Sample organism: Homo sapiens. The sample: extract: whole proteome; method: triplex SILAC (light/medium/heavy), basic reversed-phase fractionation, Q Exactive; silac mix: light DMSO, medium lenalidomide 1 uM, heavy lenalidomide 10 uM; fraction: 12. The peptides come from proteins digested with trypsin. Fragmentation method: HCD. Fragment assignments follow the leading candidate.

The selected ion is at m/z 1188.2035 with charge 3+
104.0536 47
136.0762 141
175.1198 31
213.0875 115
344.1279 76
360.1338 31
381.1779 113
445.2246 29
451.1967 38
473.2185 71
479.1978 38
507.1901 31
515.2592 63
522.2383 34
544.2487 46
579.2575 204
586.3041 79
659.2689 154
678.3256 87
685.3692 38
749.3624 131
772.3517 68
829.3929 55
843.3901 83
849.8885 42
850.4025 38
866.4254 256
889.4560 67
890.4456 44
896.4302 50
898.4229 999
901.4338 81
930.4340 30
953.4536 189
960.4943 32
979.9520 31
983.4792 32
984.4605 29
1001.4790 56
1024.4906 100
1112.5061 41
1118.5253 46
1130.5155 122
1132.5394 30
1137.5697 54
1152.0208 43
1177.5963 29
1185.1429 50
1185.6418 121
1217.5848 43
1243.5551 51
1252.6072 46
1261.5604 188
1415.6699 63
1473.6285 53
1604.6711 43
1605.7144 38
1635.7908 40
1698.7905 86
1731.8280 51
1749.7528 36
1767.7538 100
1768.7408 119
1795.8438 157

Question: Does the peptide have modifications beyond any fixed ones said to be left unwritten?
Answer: Yes. Present: carbamidomethylation on C3 and oxidation on M32.

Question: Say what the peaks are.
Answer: imm M at 104.0536 | imm Y at 136.0762 | y1 at 175.1198 | int(PD) at 213.0875 | int(MPD) at 344.1279 | b4 at 360.1338 | int(PPGE) at 381.1779 | a5 at 445.2246 | y3 at 451.1967 | b5 at 473.2185 | int(PDMY) at 507.1901 | y5-CH4SO at 515.2592 | y4 at 522.2383 | y5 at 579.2575 | b6 at 586.3041 | int(PPGEYD) at 659.2689 | y6 at 678.3256 | y7-CH4SO at 685.3692 | y7 at 749.3624 | b9 at 829.3929 | y16++ at 849.8885 | y17-CH4SO++ at 866.4254 | y9-CH4SO at 889.4560 | y8 at 896.4302 | y17++ at 898.4229 | b10 at 930.4340 | y9 at 953.4536 | y10-CH4SO at 960.4943 | y18++ at 979.9520 | b11-H2O at 983.4792 | b11 at 1001.4790 | y10 at 1024.4906 | b12-H2O at 1112.5061 | b12 at 1130.5155 | y11 at 1137.5697 | b13-H2O at 1243.5551 | y12 at 1252.6072 | b13 at 1261.5604 | y13 at 1415.6699 | b15 at 1473.6285 | b16 at 1604.6711 | y16 at 1698.7905 | y17-CH4SO at 1731.8280 | b17-H2O at 1749.7528 | b17 at 1767.7538 | y17 at 1795.8438

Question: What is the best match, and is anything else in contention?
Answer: AGC[Carbamidomethyl]ALLGGETAEMPDMYPPGEYDLAGFAVGAM[Oxidation]ER
Estimated confidence: 99%

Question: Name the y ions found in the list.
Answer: y1, y3, y4, y5, y6, y7, y8, y9, y10, y11, y12, y13, y16, y17 and y18.

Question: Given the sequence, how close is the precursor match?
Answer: Using the theoretical m/z of 1188.1926, one obtains an error of +9.1 ppm.

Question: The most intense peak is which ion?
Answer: The ion observed at m/z 898.4229 is y17++. It represents the last 17 residues (PPGEYDLAGFAVGAMER), charge 2+.